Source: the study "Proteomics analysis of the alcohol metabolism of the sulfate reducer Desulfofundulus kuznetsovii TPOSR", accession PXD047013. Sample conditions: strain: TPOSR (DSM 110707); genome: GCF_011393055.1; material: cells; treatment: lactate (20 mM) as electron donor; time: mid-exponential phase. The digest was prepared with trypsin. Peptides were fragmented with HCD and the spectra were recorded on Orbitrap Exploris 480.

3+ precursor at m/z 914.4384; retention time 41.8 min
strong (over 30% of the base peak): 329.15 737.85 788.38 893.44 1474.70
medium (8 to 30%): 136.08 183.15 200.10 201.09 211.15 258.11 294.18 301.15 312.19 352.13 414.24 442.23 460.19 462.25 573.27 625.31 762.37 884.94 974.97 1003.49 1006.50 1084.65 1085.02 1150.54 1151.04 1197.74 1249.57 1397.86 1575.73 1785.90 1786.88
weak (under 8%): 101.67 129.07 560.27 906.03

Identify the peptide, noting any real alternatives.
AGAEIMYGYPITPQNEIMHYWTR
Assignment confidence: confident, 99%

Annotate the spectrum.
  462.25 y(3) +WTR
  625.31 y(4) +Y
  762.37 y(5) +H
  1006.50 y(7) +IM
  1249.57 y(9) +NE
  1474.70 y(11) +PQ
  737.85 y(11)²⁺
  1575.73 y(12) +T
  788.38 y(12)²⁺
  1785.90 y(14) +PI
  893.44 y(14)²⁺
  974.97 y(15)²⁺ +Y
  1003.49 y(16)²⁺ +G
  1085.02 y(17)²⁺ +Y
  1150.54 y(18)²⁺ +M
  129.07 b(2) +AG
  200.10 b(3) +A
  329.15 b(4) +E
  442.23 b(5) +I
  573.27 b(6) +M
  884.94 y(14)-NH3²⁺
  301.15 a(4)
  183.15 int PI-CO
  201.09 int AE
  211.15 int PI
  258.11 int GAE
  294.18 int PIT-H2O
  312.19 int PIT
  352.13 int MYG
  136.08 imm. Y
  1151.04 y(18)²⁺ 13C